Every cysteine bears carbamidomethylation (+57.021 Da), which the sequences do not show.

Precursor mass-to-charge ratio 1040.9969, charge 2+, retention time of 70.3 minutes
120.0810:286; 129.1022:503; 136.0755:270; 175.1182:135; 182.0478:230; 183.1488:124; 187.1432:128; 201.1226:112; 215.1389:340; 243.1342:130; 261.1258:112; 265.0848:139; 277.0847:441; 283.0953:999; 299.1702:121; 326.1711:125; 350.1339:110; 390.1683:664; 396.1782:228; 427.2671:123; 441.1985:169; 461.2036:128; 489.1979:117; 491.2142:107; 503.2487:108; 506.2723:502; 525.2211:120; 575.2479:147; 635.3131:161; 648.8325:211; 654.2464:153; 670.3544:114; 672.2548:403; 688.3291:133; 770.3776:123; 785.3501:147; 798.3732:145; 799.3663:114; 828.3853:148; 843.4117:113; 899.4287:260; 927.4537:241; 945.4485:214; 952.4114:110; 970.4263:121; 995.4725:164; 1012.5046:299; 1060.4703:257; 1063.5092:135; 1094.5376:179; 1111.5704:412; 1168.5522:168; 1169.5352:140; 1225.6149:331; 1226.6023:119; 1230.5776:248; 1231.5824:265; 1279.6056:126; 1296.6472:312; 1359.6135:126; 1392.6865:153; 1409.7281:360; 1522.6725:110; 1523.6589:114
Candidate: ALKNNENDIVNAIM[Oxidation]ELTM[Dioxidation] 90%
Mods: oxidation on M14 and dioxidation on M18; Error: -1.2 ppm; Explained intensity: 62%; Backbone bonds with an ion: 12 of 17; Stretches of unproven order: A1-N4, N5-E6, N7-D8
Fragment annotation: 182.05: y1, 187.14: int(LT-CO), 215.14: int(LT), 243.13: int(EL), 261.13: int(IM[Oxidation]), 265.08: y2-H2O, 277.08: int(M[Oxidation]E), 283.10: y2, 299.17: int(NAI), 390.17: int(IM[Oxidation]E), 396.18: y3, 427.27: b4, 461.20: int(AIM[Oxidation]E), 491.21: int(M[Oxidation]ELT), 503.25: int(IM[Oxidation]EL), 525.22: y4, 648.83: b12^2, 654.25: y5-H2O, 670.35: b6, 672.25: y5, 770.38: b14-NH3^2, 785.35: y6, 843.41: b15^2, 899.43: b8, 952.41: y8-H2O, 970.43: y8, 995.47: b9-NH3, 1012.50: b9, 1094.54: b10-NH3, 1111.57: b10, 1225.61: b11, 1279.61: b12-NH3, 1296.65: b12, 1392.69: b13-NH3, 1409.73: b13, 1522.67: y13-H2O, 1523.66: y13-NH3

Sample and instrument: The peptides result from digestion with trypsin. Fragmented by HCD.